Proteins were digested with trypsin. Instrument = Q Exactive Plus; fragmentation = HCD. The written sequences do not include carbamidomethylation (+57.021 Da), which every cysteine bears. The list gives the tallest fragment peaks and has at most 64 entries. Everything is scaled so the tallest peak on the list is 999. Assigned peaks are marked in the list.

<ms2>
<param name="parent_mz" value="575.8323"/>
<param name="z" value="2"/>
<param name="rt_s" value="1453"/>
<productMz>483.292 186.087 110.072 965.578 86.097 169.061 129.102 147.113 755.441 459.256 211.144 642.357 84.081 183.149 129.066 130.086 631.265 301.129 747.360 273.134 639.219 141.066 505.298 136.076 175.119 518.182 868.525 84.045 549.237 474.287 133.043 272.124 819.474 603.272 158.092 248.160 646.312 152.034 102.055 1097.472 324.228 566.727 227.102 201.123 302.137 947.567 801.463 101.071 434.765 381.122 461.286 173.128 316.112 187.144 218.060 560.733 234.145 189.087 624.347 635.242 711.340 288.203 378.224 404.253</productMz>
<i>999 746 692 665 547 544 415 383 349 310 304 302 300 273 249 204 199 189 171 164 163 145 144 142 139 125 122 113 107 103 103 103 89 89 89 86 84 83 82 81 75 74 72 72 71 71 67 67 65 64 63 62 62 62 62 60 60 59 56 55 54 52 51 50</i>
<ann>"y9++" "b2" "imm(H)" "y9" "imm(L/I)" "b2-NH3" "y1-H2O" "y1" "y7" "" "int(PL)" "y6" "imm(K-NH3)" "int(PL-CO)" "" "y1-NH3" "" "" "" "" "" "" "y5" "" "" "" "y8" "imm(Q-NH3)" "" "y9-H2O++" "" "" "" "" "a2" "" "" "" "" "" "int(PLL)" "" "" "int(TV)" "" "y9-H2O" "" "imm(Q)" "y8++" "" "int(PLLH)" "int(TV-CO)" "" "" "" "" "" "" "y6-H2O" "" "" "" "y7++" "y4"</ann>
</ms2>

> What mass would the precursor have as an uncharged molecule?
1149.650 Da, which is the difference m/z − 1.00728 multiplied by 2.

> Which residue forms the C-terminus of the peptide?
Lysine (K)

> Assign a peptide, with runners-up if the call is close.
GQPLLHTGTVK (prob. 99%)

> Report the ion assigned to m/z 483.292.
The peak at m/z 483.292 is assigned to y9++, which represents the last 9 residues (PLLHTGTVK), charge 2+.

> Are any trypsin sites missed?
Missed sites: 0.

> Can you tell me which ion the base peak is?
The peak at m/z 483.292 is the ion y9++, which here means the last 9 residues (PLLHTGTVK), charge 2+.